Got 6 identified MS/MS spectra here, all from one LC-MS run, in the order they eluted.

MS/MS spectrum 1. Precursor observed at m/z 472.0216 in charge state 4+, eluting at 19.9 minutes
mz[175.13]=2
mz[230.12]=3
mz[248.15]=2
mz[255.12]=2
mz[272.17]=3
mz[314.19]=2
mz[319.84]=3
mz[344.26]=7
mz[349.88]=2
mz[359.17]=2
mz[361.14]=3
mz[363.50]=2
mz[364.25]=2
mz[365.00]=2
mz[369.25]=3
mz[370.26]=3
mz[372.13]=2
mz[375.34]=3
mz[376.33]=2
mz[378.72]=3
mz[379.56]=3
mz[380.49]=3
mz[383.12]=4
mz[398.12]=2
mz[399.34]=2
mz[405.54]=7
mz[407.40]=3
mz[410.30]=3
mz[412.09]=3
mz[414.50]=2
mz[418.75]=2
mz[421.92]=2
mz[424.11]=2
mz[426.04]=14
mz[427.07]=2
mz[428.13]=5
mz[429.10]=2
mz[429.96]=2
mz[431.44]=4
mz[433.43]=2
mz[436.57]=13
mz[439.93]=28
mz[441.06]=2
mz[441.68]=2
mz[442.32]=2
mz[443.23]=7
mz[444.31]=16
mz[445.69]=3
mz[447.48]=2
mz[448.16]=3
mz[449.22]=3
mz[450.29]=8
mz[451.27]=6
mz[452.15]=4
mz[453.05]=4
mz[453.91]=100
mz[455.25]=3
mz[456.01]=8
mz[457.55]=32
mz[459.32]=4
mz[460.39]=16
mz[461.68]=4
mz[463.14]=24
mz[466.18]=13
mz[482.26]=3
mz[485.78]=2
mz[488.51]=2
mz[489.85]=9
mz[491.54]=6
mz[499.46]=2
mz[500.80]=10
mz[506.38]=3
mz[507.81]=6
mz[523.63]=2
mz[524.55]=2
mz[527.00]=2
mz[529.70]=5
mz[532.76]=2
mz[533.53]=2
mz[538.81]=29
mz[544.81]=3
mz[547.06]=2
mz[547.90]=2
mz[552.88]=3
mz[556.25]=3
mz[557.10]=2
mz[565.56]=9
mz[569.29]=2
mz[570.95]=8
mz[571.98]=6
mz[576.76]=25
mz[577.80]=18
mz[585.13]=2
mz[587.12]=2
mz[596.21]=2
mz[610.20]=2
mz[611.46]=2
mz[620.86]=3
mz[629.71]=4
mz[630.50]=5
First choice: [TMT6plex]-RLQEEEQK[TMT6plex]NPR - near certain
Cleavages seen: 4 of 10
Observed mass: 1884.057 Da
Peak labels: 272.17 y2 | 436.57 y5(2+) | 463.14 y9(3+) | 538.81 b9(3+) | 565.56 y7(2+)

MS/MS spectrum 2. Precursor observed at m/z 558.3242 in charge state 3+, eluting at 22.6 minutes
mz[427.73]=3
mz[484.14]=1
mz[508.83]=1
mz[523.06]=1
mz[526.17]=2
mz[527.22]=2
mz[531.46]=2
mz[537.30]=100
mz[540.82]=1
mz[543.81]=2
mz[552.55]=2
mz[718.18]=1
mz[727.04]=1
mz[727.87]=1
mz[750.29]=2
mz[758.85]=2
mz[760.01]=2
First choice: [TMT6plex]-K[TMT6plex]HEISM[Oxidation]QVAR - very likely
Cleavages seen: 0 of 9
Observed mass: 1671.951 Da
Peak labels: no assignments

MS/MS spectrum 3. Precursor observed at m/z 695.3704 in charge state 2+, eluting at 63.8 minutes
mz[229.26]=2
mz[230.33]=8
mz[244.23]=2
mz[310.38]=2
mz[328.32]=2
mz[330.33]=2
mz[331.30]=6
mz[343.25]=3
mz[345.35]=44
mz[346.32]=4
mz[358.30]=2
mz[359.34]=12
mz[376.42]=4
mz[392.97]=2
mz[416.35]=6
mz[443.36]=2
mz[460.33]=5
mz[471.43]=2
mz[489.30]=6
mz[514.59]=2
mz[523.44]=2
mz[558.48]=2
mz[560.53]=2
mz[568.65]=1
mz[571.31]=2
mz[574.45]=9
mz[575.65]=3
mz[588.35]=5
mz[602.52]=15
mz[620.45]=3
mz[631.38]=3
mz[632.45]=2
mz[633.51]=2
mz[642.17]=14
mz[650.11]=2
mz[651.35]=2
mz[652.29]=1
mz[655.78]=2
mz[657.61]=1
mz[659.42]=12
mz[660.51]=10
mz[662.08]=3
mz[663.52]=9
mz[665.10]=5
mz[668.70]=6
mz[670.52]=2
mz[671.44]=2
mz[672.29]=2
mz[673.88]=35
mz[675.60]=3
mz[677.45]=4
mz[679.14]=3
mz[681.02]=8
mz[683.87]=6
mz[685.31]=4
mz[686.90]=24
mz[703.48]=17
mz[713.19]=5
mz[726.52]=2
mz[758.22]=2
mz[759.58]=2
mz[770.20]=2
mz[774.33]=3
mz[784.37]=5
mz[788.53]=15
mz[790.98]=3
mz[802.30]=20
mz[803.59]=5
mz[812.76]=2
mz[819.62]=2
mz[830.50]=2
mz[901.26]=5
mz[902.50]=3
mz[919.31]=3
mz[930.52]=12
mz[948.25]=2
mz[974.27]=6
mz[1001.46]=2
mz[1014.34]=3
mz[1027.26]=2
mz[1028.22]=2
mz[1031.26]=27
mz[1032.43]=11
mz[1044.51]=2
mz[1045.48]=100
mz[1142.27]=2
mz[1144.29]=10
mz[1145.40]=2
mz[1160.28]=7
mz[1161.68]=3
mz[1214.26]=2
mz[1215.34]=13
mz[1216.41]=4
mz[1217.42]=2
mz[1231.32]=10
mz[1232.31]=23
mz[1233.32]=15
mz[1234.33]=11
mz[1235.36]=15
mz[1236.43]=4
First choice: [TMT6plex]-EGWTVQDVAR - near certain
Cleavages seen: 7 of 9
Observed mass: 1388.726 Da
Peak labels: 331.30 a1 | 345.35 y3 | 359.34 b1 | 416.35 b2 | 460.33 y4 | 571.31 y5-NH3 | 574.45 a3 | 588.35 y5 | 602.52 b3 | 685.31 b4-H2O | 703.48 b4 | 784.37 b5-H2O | 788.53 y7 | 802.30 b5 | 930.52 b6 | 1031.26 y9 | 1032.43 y9 isotope | 1045.48 b7

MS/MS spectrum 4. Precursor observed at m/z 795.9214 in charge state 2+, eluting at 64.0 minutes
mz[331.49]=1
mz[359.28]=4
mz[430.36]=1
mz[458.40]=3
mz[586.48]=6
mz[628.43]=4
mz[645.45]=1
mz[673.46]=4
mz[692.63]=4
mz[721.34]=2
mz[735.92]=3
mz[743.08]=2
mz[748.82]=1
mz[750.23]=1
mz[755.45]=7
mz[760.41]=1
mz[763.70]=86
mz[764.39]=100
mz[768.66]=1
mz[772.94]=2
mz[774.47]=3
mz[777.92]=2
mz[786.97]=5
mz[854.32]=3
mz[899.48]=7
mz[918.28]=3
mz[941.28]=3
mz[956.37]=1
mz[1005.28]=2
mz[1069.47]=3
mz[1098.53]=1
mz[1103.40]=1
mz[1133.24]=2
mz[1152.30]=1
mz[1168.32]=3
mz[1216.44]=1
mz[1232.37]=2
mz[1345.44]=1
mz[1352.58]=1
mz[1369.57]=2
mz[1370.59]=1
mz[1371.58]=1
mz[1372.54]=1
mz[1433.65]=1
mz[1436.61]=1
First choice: [TMT6plex]-EVQSPEGM[Oxidation]ISLR - very likely
Cleavages seen: 5 of 11
Observed mass: 1589.828 Da
Peak labels: 359.28 b1 | 458.40 b2 | 586.48 b3 | 673.46 b4 | 692.63 y6 | 786.97 p-H2O(2+) | 899.48 b6

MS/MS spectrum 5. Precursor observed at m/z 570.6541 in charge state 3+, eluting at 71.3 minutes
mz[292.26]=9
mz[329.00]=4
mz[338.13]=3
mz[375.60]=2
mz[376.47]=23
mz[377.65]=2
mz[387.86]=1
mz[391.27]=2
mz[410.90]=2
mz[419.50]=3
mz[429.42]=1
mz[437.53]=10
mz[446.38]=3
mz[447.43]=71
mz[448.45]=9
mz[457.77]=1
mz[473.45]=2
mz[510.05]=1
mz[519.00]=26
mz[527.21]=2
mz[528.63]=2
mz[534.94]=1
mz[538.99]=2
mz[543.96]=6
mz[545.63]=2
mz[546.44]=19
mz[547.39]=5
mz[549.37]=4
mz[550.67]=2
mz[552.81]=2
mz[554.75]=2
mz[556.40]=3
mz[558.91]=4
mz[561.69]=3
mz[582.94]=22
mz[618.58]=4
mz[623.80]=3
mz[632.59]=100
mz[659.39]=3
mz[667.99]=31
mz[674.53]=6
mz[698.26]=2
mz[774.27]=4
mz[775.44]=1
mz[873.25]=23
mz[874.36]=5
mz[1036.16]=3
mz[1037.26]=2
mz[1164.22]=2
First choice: [TMT6plex]-ENSVDVYQVAK[TMT6plex] - near certain
Cleavages seen: 7 of 10
Observed mass: 1708.940 Da
Peak labels: 376.47 y1 | 377.65 y1 isotope | 419.50 y5(2+) | 437.53 b6(2+) | 447.43 y2 | 448.45 y2 isotope | 519.00 b7(2+) | 546.44 y3 | 547.39 y3 isotope | 582.94 b8(2+) | 632.59 b9(2+) | 659.39 b4 | 667.99 b10(2+) | 674.53 y4 | 774.27 b5 | 775.44 b5 isotope | 873.25 b6 | 874.36 b6 isotope

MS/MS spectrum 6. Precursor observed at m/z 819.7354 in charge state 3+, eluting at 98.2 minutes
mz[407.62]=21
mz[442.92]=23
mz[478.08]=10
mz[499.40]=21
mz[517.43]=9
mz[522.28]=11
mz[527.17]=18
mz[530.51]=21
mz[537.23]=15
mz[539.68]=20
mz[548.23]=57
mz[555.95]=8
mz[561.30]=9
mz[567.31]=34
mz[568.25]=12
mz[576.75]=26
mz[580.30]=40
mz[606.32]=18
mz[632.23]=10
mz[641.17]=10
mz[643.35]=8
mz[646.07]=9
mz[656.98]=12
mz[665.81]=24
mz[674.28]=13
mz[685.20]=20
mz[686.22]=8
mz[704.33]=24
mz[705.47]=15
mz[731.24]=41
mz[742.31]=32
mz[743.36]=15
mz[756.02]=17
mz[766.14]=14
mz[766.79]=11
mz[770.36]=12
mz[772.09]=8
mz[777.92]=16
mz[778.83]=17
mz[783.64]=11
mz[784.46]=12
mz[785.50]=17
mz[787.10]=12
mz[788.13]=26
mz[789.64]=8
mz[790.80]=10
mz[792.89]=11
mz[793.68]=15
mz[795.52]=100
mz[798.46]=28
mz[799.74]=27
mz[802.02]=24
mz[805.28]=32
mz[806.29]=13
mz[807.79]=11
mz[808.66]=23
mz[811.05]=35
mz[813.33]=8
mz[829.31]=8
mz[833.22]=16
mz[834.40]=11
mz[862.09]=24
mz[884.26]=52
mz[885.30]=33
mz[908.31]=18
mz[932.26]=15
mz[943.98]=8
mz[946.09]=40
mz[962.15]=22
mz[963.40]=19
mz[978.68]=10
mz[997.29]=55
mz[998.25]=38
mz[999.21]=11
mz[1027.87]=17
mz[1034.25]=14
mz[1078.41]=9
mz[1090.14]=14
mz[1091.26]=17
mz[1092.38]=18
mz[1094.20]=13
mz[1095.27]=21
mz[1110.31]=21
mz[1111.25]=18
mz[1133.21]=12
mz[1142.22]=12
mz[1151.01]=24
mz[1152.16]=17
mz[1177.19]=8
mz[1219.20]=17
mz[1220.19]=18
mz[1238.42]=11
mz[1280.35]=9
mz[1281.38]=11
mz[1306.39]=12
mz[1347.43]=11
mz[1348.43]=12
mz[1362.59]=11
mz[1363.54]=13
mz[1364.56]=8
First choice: [TMT6plex]-EYYQALLQEQEEHYQTR - near certain
Cleavages seen: 11 of 16
Observed mass: 2456.184 Da
Peak labels: 567.31 y4 | 568.25 y4 isotope | 674.28 y10(2+) | 685.20 b3 | 686.22 b3 isotope | 704.33 y5 | 731.24 y11(2+) | 813.33 b4 | 833.22 y6 | 834.40 y6 isotope | 884.26 b5 | 885.30 b5 isotope | 946.09 b13(2+) | 962.15 y7 | 997.29 b6 | 998.25 b6 isotope | 1110.31 b7 | 1111.25 b7 isotope | 1142.22 b16(2+) | 1238.42 b8 | 1347.43 y10 | 1348.43 y10 isotope

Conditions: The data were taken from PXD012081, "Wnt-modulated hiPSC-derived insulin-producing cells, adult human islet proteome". Species: Homo sapiens. Sample conditions: run type: fraction series; material: hiPSC-derived pancreatic endocrine cells and adult pancreatic islets (mixed in TMT pool); extract: basic pH reversed-phase peptide fraction. Proteolysis: trypsin. The peptide ions were fragmented by CID; the mass spectrometer was Orbitrap Fusion. Fragments were measured at unit resolution, so match them within 0.5 m/z.